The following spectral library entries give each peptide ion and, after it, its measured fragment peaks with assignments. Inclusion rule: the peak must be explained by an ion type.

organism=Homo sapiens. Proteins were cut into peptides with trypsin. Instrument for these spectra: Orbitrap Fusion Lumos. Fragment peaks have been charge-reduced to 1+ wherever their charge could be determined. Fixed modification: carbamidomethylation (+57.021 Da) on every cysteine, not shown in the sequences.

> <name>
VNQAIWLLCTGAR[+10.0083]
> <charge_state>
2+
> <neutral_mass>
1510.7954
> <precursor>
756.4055
peak 214.119 I=76 (b2)
peak 413.216 I=117 (b4)
peak 574.262 I=62 (y5)
peak 687.349 I=157 (y6)
peak 800.433 I=298 (y7)
peak 986.513 I=1000 (y8)
peak 1099.595 I=342 (y9)
peak 1170.633 I=176 (y10)
$$$$
How sure: confident